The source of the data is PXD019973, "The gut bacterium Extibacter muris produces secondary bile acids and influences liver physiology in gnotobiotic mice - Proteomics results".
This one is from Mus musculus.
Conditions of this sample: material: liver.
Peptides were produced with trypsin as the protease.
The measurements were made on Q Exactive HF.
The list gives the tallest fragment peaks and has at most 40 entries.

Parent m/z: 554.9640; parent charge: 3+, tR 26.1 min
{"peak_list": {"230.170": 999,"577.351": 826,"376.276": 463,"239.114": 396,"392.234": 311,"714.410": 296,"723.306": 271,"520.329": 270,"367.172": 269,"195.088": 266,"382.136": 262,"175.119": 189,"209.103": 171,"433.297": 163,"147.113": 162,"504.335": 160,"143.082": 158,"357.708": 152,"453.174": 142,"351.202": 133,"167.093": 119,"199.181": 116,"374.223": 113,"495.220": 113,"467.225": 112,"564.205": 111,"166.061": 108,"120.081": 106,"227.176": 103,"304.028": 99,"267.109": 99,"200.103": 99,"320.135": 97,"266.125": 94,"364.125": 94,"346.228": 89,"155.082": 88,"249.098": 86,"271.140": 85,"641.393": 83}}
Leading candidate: AAQAHEDIIHGSGK[TMT6plex], 99%
Calculated monoisotopic mass: 1661.8688 Da; Mass error: +0.8 ppm; Intensity explained: 53%; Backbone bonds with an ion: 8 of 13; Protein match: Quinone oxidoreductase (Cryz, P47199); Taxon: Mus musculus
Peak annotations: [(143.082, "b2"), (230.170, "tag ion"), (271.140, "b3"), (357.708, "y5^2"), (364.125, "int HED-18"), (376.276, "y1"), (382.136, "int HED"), (433.297, "y2"), (453.174, "int AHED"), (495.220, "int HEDI"), (520.329, "y3"), (577.351, "y4"), (714.410, "y5"), (723.306, "b7")]